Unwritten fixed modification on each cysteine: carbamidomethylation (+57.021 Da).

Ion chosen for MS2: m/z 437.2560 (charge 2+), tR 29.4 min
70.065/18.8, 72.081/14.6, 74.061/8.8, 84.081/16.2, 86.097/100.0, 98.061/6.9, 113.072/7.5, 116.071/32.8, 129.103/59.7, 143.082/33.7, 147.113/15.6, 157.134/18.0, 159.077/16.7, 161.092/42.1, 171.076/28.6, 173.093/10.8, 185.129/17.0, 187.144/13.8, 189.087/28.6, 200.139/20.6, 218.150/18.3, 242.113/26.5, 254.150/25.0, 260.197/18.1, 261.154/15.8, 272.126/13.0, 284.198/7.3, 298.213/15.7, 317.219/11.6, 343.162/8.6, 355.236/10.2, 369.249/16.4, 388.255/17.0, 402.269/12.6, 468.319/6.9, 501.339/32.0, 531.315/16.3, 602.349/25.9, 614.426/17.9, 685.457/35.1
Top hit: GTLAEAAKL
Match probability: 0.95
Next best: n/a
Mods: none
Intensity explained: 30%
Protein match: Cytochrome b5 heme-binding domain-containing protein (SMACR_03116, A0A8S8ZXZ2)
Taxon: Sordaria macrospora
Specificity: one end was not made by the enzyme
Residues the ladder does not order: G1-T2, K8-L9
Fragment ions:
260.197	y2 +KL
402.269	y4 +AA
531.315	y5 +E
602.349	y6 +A
159.077	b2 +GT
254.150	b3-H2O
272.126	int(AEA)
343.162	int(AEAA)
74.061	imm. T
84.081	imm. K-NH3
86.097	imm. L/I

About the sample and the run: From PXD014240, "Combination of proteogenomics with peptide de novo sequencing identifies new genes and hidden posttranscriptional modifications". The sample derives from Sordaria macrospora. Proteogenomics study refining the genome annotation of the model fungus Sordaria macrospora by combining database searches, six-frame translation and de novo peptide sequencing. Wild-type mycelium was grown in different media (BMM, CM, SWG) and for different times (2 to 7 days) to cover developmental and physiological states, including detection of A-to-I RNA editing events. Sample details: strain: R19027 (wild type); genotype: wild type; genome: PRJNA391581; material: mycelium; time: 7 days; medium: BMM liquid medium; method: trypsin digestion, pH 8. Protein digestion was performed with trypsin.